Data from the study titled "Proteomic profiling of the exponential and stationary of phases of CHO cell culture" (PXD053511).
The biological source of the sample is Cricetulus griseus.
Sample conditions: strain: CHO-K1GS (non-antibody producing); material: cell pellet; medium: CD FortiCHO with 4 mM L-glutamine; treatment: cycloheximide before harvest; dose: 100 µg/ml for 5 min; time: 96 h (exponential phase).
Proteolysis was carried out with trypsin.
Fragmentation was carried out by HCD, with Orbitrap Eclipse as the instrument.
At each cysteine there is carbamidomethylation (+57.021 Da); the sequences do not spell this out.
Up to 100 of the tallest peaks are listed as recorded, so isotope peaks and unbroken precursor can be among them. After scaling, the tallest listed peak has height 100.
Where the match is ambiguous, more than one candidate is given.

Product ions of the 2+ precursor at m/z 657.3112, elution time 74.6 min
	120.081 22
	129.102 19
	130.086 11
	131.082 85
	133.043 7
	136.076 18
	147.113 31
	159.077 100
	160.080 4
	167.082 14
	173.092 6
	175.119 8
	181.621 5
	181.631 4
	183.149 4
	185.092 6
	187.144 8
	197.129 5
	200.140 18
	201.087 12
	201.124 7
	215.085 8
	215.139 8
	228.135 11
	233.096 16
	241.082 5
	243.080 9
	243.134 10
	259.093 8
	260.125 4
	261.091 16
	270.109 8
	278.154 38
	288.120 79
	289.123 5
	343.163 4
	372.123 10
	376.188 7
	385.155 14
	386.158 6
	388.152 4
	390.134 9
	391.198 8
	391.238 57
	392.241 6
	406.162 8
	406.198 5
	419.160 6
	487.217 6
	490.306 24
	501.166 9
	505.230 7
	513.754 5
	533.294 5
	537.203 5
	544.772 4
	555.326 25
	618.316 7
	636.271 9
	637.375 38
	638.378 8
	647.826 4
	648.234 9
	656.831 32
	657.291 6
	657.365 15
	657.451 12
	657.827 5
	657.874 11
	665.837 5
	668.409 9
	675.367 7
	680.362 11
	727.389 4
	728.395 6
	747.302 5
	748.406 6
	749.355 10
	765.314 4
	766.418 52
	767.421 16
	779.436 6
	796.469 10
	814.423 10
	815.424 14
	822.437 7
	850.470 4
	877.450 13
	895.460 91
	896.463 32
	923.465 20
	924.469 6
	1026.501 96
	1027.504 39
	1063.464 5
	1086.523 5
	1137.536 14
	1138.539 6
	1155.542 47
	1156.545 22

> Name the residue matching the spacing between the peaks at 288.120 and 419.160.
A residue mass of 131.040, that of methionine (M), matches the observed gap of 131.040.

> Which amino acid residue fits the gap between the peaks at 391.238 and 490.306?
Gap of 99.068 observed, consistent with residue mass 99.068 for valine (V).

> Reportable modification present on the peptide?
No.

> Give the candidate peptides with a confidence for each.
SAEMEEFVLMK (confidence 99%)

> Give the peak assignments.
y1 +K	147.11
y2 +M	278.15
y3 +L	391.24
y4 +V	490.31
y5 +F	637.38
y6 +E	766.42
y7 +E	895.46
y8 +M	1026.50
y8^2+	513.75
y9 +E	1155.54
b2 +SA	159.08
b3 +E	288.12
b4 +M	419.16
y1-H2O	129.10
y1-NH3	130.09
y6-H2O	748.41
y7-H2O	877.45
y9-H2O	1137.54
b3-H2O	270.11
a2	131.08
a3	260.13
int AE-CO	173.09
int AE	201.09
int EM-CO	233.10
int EE-H2O	241.08
int EM-H2O	243.08
int EE	259.09
int EM	261.09
int EME-H2O	372.12
int EFV	376.19
int EEF-H2O	388.15
int EME	390.13
int EEF	406.16
int EEFV	505.23
int MEEF	537.20
imm F	120.08
b2 13C	160.08
b3 13C	289.12
y3 13C	392.24
y5 13C	638.38
y6 13C	767.42
y7 13C	896.46
y8 13C	1027.50
y9-H2O 13C	1138.54
y9 13C	1156.55